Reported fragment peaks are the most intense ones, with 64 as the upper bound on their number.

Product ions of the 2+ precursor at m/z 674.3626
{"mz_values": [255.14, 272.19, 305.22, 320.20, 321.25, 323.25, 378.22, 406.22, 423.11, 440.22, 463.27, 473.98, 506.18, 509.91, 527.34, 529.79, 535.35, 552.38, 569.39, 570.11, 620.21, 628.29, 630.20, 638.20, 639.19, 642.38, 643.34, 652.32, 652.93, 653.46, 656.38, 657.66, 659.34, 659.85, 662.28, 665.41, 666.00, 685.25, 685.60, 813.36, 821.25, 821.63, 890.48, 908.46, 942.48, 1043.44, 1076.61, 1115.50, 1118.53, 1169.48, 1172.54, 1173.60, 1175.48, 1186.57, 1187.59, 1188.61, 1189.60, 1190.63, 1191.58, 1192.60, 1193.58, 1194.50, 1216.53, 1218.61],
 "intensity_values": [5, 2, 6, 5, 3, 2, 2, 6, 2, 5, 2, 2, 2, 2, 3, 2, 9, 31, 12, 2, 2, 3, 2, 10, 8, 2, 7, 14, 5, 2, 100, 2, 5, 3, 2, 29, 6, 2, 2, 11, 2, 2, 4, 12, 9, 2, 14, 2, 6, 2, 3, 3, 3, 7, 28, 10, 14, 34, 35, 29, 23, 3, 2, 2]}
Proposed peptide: [+304.2071]-TEQGTSPAPR
Certainty: very strong
Error: -0.6 ppm
Share of listed intensity explained: 19%
Backbone bonds with an ion: 7 of 9
From protein: Serine phosphatase RsbU, regulator of sigma subunit (KY5_3850c, A0A291QBC5)
Position in protein: 21-30
Taxon: Streptomyces formicae
Residues the ladder does not order: Q3-G4, P7-A8
Fragment assignments: 272.19 y2 | 406.22 b1 | 440.22 y4 | 527.34 y5 | 535.35 b2 | 628.29 y6 | 665.41 precursor-H2O++ | 813.36 y8 | 890.48 b6-H2O | 908.46 b6 | 942.48 y9 | 1076.61 b8 | 1173.60 b9

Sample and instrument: The origin of the sample is Streptomyces formicae. The enzyme used for digestion was trypsin. Note that the data were acquired on Orbitrap Eclipse with CID fragmentation. Fragment tolerance: 0.5 m/z.